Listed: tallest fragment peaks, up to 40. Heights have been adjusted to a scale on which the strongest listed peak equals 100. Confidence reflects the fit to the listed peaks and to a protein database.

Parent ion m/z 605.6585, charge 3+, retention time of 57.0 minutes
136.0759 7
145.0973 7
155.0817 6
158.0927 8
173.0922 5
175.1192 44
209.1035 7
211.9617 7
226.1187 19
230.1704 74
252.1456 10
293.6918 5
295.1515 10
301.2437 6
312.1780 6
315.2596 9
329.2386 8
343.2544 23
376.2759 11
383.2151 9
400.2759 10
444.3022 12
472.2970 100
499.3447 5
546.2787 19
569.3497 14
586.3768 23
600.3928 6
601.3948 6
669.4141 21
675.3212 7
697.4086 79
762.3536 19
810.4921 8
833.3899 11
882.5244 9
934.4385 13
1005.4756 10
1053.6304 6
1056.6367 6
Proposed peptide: [TMT6plex]-LEPQIATASEYAHR
Match probability: 99%
Error: +0.6 ppm
Share of listed intensity explained: 82%
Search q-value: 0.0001
Source protein: Perilipin-3 (Plin3, Q9DBG5)
Location: 85-98
Taxon: Mus musculus
Observed mass: 1813.954 Da
Order not fixed by the main ion series: none
Ions assigned: b2+ at 472.30, b4+ at 697.41, cleaved tag at 230.17, y1+ at 175.12, b1+ at 343.25, a4+ at 669.41, y4+ at 546.28, y6+ at 762.35, internal-PQ at 226.12, b3+ at 569.35, y8+ at 934.44, a2+ at 444.30, y7+ at 833.39, y9+ at 1005.48, y2-NH3+ at 295.15, a1+ at 315.26, y3+ at 383.22, y1-NH3+ at 158.09, b5+ at 810.49, y5+ at 675.32, internal-AT-CO at 145.10, imm Y at 136.08, internal-AH at 209.10, internal-AT-H2O at 155.08, y2+ at 312.18, internal-AT at 173.09

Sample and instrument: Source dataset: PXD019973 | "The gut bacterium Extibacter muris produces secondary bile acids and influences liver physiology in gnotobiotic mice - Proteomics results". Source species: Mus musculus. Digestion: trypsin. The instrument in this experiment was Q Exactive HF.